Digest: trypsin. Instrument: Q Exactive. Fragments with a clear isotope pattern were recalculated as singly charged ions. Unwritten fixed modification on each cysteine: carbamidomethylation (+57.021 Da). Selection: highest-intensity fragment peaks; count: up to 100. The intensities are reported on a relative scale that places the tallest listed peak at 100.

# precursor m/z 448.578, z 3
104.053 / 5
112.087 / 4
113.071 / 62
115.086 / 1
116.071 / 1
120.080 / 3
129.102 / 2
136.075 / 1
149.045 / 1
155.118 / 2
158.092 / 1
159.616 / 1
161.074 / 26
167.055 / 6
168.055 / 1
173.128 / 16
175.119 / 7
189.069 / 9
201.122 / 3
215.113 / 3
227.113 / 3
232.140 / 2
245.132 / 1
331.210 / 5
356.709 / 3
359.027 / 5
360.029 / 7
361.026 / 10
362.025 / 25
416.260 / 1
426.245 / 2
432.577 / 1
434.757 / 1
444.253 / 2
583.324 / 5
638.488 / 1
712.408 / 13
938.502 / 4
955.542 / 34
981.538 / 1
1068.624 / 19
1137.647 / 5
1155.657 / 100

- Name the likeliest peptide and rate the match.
  - GMSISRPNAVVGR, probability 99%

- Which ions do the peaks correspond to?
  1155.657 [y11]; 955.542 [y9]; 161.074 [a2]; 1068.624 [y10]; 173.128 [internal SI-CO]; 712.408 [y7]; 189.069 [b2]; 175.119 [y1]; 1137.647 [y11-H2O]; 104.053 [Imm-M]; 331.210 [y3]; 112.087 [Imm-R-NH3]; 215.113 [y2-NH3]; 201.122 [internal SI]; 356.709 [y7++]; 426.245 [y8-NH3++]; 232.140 [y2]; 444.253 [internal SISR]; 158.092 [y1-NH3]; 434.757 [y8++]